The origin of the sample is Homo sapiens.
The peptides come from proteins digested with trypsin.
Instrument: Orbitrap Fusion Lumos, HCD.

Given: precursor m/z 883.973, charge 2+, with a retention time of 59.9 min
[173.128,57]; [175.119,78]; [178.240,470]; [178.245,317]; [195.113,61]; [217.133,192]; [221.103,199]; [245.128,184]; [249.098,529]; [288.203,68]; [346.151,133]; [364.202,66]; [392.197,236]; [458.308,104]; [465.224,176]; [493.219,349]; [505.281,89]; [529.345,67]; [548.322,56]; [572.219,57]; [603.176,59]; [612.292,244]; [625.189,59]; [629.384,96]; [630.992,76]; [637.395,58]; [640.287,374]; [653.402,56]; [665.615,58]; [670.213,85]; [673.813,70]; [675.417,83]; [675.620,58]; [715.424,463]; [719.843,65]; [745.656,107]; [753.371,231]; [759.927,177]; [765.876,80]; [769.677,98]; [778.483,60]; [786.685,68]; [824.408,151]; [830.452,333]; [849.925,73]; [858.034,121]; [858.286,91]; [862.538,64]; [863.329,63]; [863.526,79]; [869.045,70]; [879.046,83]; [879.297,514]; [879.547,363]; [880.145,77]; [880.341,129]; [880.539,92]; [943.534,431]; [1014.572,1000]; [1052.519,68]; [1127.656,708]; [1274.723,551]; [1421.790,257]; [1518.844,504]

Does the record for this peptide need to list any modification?
Yes - cyclisation to pyroglutamate on the N-terminus.

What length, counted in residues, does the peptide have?
15 amino acid residues.

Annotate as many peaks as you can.
- y(1), 175.12
- int. PF-28, 217.13
- a(2), 221.10
- int. PF, 245.13
- b(2), 249.10
- y(2), 288.20
- b(3), 346.15
- int. PFF, 392.20
- y(4), 458.31
- a(4), 465.22
- b(4), 493.22
- int. PFFL, 505.28
- y(5), 529.35
- a(5), 612.29
- b(5), 640.29
- y(6), 715.42
- b(6), 753.37
- y(13)^2+, 759.93
- b(7), 824.41
- y(7), 830.45
- y(8), 943.53
- y(9), 1014.57
- b(9), 1052.52
- y(10), 1127.66
- y(11), 1274.72
- y(12), 1421.79
- y(13), 1518.84

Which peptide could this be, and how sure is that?
1. (-17.03)-QHPFFLALDWAGLLR: 99%

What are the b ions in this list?
b2, b3, b4, b5, b6, b7 and b9.